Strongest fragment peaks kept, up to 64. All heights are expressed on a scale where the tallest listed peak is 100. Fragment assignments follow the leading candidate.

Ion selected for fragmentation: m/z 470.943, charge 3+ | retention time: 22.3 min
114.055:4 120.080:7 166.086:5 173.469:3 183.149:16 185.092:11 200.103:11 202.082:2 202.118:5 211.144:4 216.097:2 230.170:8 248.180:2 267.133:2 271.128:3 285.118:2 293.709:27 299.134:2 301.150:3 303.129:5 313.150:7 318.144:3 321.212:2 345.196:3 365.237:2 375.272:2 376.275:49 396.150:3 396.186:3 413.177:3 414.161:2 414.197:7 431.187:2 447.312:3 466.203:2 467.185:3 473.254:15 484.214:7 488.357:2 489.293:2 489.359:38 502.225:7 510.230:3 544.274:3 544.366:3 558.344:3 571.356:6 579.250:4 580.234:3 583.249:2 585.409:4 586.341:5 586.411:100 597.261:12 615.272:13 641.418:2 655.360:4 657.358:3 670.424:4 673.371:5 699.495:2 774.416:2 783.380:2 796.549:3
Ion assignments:
- y(1), 376.28
- y(2), 489.36
- y(3), 586.41
- y(3)^2+, 293.71
- y(4), 699.50
- y(5), 796.55
- b(1), 114.06
- b(2), 185.09
- b(3), 313.15
- b(4), 414.20
- b(6), 615.27
- b(4)-H2O, 396.19
- b(5)-H2O, 510.23
- b(6)-H2O, 597.26
- internal-PI-CO, 183.15
- internal-AQ, 200.10
- internal-NS, 202.08
- internal-PI, 211.14
- internal-TN, 216.10
- internal-TNS-H2O, 285.12
- internal-NSP, 299.13
- internal-AQT, 301.15
- internal-TNS, 303.13
- internal-QTNS, 431.19
- intact tag, 230.17
Proposed sequence: [Acetyl]-AAQTNSPIPLK[TMT6plex] - very strong
Formula: C60[13C]4H108N15[15N]O19
Explained intensity: 71%
Cleavages seen: 9 of 10
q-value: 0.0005
From protein: Putative dynein light chain protein (CTHT_0045940, G0S9H8)
Species: Chaetomium thermophilum
Precursor neutral mass: 1409.807 Da
Order not fixed by the main ion series: N5-S6

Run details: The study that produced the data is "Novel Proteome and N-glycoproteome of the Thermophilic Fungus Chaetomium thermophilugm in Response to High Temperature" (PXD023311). The sample was prepared from Thermochaetoides thermophila. Conditions of this sample: strain: CGMCC 3.17990; material: mycelium; medium: CCM medium; time: 3 days growth; temperature: 30, 50 and 55 °C mixed in one TMT set; fraction: 7. Enzymatic digestion was performed using trypsin. Acquisition details: instrument Q Exactive Plus, fragmentation HCD.